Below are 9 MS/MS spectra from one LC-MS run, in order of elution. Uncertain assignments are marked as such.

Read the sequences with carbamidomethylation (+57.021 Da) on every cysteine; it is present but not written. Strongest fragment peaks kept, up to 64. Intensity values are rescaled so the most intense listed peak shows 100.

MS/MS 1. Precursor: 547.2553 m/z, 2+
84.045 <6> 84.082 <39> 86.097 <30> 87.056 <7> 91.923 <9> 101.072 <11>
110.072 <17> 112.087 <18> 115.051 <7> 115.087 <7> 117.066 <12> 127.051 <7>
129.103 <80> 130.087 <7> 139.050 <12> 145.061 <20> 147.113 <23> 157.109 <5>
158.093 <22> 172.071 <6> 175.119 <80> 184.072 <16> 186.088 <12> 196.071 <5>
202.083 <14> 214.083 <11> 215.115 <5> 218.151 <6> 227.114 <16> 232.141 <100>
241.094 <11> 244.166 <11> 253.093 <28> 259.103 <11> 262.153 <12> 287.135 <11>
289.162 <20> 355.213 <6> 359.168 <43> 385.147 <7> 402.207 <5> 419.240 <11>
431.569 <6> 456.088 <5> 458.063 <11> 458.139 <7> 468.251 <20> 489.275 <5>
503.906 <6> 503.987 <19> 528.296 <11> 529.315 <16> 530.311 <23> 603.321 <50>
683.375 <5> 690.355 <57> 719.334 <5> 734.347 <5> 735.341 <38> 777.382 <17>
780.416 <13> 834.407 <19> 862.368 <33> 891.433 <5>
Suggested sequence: SRDPQYDGR
Confidence in the match: fair, 65%
Other contenders: none of these (speculative, 35%)
Fragment assignments: immonium Q-NH3 84.045, immonium Q 101.072, immonium R-NH3 112.087, y(1)-H2O 157.109, y(1)-NH3 158.093, y(1) 175.119, y(2)-NH3 215.115, b(2)-NH3 227.114, y(2) 232.141, b(3) 359.168, y(6) 735.341, b(7) 862.368

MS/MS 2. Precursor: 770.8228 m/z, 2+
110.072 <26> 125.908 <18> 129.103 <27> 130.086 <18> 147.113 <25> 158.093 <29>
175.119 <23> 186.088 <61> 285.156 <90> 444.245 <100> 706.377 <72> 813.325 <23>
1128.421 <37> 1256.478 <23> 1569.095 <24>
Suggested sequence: NAVQADEGEYECR
Confidence in the match: good, 90%
Explained intensity: 48%
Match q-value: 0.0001
Order not fixed by the main ion series: N1-A2, A5-E7, G8-C12
Fragment assignments: a(2) 158.093, y(1) 175.119, b(2) 186.088, b(3) 285.156, y(6) 813.325, y(9) 1128.421, y(10) 1256.478

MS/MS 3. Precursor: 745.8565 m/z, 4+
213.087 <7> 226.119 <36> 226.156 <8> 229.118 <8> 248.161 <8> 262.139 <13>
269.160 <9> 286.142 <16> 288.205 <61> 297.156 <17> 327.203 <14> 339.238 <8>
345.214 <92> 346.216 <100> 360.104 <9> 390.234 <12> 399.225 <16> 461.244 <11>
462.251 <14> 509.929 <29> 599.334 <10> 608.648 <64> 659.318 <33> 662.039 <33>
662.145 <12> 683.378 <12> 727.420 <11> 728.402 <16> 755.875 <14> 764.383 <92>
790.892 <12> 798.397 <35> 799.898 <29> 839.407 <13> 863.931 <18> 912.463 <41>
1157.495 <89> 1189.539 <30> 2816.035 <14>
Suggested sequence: KPDQTLDEDDPGAAPLKGSGTHMNDKDK
Confidence in the match: good, 90%
Explained intensity: 58%
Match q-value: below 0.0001
Order not fixed by the main ion series: K1-P2, D3-L6, E8-D10, G12-A13, P15-L16, G18-D25, D27-K28
Fragment assignments: internal PD 213.087, b(4)-H2O^2+ 226.119, b(2) 226.156, internal LD 229.118, y(2) 262.139, internal PGAA 297.156, internal PLK 339.238, internal DED 360.104, y(3) 390.234, y(14)^3+ 509.929, y(18)^3+ 608.648, y(12)^2+ 659.318, b(6) 683.378, y(14)-NH3^2+ 755.875, y(14)^2+ 764.383, y(15)-H2O^2+ 790.892, b(7) 798.397, y(15)^2+ 799.898, y(17)^2+ 863.931, y(18)^2+ 912.463, b(10) 1157.495, y(11) 1189.539

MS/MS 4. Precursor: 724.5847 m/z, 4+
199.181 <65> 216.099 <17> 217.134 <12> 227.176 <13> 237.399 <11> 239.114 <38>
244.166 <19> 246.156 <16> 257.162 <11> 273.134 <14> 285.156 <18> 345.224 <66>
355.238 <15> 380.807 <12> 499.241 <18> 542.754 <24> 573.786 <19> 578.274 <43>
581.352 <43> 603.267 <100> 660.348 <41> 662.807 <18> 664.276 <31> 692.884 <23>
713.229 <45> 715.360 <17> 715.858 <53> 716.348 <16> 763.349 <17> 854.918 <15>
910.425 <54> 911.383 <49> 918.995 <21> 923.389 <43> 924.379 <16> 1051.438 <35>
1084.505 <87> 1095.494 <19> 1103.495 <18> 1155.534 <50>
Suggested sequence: LLSTHNDEVTDNTNWASGEDDHVVAR
Confidence in the match: good, 90%
Explained intensity: 45%
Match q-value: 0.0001
Order not fixed by the main ion series: S3-E8, V9-W15, G18-D21, H22-V23, A25-R26
Fragment assignments: a(2) 199.181, internal NT 216.099, b(2) 227.176, internal TH 239.114, y(2) 246.156, y(3) 345.224, y(9)^2+ 499.241, y(10)^2+ 542.754, y(11)^2+ 578.274, y(5) 581.352, y(12)-NH3^2+ 662.807, b(8) 910.425, y(10) 1084.505, y(11) 1155.534

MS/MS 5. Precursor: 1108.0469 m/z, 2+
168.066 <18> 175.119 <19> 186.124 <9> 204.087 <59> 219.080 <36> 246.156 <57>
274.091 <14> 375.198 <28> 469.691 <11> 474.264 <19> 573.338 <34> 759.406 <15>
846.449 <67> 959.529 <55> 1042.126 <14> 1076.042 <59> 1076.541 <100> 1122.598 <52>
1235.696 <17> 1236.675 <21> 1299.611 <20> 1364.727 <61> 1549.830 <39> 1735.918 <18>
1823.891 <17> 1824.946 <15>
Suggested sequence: M(ox)ASSSGEGKELYLSWVVEAR
Confidence in the match: firm, 99%
Explained intensity: 78%
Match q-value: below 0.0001
Order not fixed by the main ion series: M1-A2, G6-E7, G8-K9
Fragment assignments: y(1) 175.119, internal GK 186.124, b(2) 219.080, y(2) 246.156, y(3) 375.198, y(4) 474.264, y(5) 573.338, y(6) 759.406, y(7) 846.449, y(8) 959.529, parent-CH4SO^2+ 1076.042, parent-CH4SO^2+ 13C 1076.541, y(9) 1122.598, y(10) 1235.696, y(11) 1364.727, y(13) 1549.830, y(15) 1735.918

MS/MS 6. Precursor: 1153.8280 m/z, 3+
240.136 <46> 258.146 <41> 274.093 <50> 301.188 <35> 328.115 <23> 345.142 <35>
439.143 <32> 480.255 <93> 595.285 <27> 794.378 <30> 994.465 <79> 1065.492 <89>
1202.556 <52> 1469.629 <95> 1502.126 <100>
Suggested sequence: LSGAEPDDEEYQEFEEM(ox)LEHAEAAQDFASR
Confidence in the match: tentative, 60%
Other contenders: none of these (tentative, 40%)
Fragment assignments: b(3)-H2O 240.136, b(3) 258.146, internal PDD 328.115, internal SGAE 345.142, y(4) 480.255, y(5) 595.285, y(7) 794.378, y(9) 994.465, y(10) 1065.492, y(11) 1202.556

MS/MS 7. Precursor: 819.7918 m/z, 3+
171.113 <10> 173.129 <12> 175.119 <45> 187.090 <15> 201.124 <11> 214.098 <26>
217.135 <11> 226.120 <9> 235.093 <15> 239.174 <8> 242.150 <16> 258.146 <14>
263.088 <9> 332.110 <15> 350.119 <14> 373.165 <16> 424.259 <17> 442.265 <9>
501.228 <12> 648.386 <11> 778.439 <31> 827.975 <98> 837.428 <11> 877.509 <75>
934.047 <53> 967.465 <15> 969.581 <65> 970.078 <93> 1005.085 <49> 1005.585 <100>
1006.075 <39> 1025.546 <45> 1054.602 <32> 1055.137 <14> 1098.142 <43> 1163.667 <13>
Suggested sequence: MMSVAALVVNFSQPIAGRPSLLR
Confidence in the match: good, 90%
Explained intensity: 74%
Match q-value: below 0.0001
Order not fixed by the main ion series: N10-L22
Fragment assignments: internal VA 171.113, internal SL-CO 173.129, y(1) 175.119, internal SL 201.124, internal QP 226.120, a(2) 235.093, internal VAA 242.150, internal SVA 258.146, b(2) 263.088, b(3)-H2O 332.110, b(3) 350.119, y(14)^2+ 778.439, y(15)^2+ 827.975, y(16)^2+ 877.509, y(17)^2+ 934.047, y(18)^2+ 969.581, y(18)^2+ 13C 970.078, y(19)^2+ 1005.085, y(19)^2+ 13C 1005.585, y(21)^2+ 1098.142, y(22)^2+ 1163.667

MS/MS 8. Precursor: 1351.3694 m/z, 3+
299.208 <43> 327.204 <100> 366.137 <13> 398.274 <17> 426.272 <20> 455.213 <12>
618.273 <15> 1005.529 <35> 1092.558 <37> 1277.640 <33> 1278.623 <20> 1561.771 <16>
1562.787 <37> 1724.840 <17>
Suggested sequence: AVGVVPQDAVLFHNTIYYNLLYGNINASPEEVYAVAK
Confidence in the match: tentative, 60%
Other contenders: none of these (tentative, 40%)
Fragment assignments: y(3)-H2O 299.208, b(4) 327.204, a(5) 398.274, b(5) 426.272, internal PEEV 455.213, y(9) 1005.529, y(10) 1092.558, y(12) 1277.640, y(16) 1724.840

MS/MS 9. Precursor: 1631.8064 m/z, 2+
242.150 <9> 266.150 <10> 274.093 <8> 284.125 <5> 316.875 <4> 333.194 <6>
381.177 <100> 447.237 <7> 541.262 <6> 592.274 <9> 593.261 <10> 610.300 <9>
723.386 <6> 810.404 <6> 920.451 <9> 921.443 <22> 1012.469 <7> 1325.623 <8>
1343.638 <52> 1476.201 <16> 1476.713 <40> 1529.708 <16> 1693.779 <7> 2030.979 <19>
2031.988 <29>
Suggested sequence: AIGAPPADPNSLQPLQYWPFSSSDLYNWK
Confidence in the match: good, 90%
Explained intensity: 70%
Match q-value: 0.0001
Order not fixed by the main ion series: A1-G3, A4-Q13, P14-Y17, P19-S21, S22-D24, W28-K29
Fragment assignments: b(3) 242.150, internal APP 266.150, internal PAD 284.125, y(2) 333.194, internal PPAD 381.177, y(3) 447.237, internal PPADPN 592.274, y(4) 610.300, y(5) 723.386, y(8) 1012.469, y(11)-H2O 1325.623, y(11) 1343.638, y(12) 1529.708, y(16) 2030.979, y(16) 13C 2031.988

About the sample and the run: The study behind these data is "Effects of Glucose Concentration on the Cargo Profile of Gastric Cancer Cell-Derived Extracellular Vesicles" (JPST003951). The origin of the sample is Mus musculus. The study asks how glucose availability shapes the cargo of extracellular vesicles released by gastric cancer cells. GAN-KP mouse gastric cancer cells were cultured in normal glucose, high glucose or long-term high glucose (a model of chronic diabetes), and EVs from the conditioned media were profiled by proteomics and transcriptomics. Conditions of this sample: strain: GAN-KP gastric cancer cells; material: extracellular vesicles from conditioned medium. Digested with trypsin. The instrument in this experiment was Q Exactive.